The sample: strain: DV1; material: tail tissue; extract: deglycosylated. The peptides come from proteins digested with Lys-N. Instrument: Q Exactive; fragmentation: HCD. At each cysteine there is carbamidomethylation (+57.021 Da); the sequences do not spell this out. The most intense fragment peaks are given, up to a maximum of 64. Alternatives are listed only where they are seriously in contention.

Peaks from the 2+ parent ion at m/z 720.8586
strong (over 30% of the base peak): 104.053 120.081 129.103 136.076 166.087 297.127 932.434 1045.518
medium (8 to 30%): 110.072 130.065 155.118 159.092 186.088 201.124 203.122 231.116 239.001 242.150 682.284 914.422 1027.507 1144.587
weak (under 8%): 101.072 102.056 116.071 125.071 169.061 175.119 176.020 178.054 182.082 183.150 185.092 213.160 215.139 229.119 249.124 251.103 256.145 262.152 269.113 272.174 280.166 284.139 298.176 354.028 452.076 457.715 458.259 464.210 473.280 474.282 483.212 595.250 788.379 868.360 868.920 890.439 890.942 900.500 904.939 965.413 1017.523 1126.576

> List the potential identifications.
#1 KTIDTNDGSLVMF, 99%

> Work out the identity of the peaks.
104.053 → imm(M)
120.081 → imm(F)
166.087 → y1+
201.124 → int. SL
203.122 → int. VM-CO
213.160 → int. LV
215.139 → int. TI
229.119 → int. ID
231.116 → int. VM
297.127 → y2+
457.715 → b9-H2O++
458.259 → b4+
788.379 → b7+
914.422 → b9-H2O+
932.434 → b9+
1017.523 → a10+
1027.507 → b10-H2O+
1045.518 → b10+
1126.576 → b11-H2O+
1144.587 → b11+

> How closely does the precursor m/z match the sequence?
The deviation from the calculated m/z of 720.8556 is +4.2 ppm.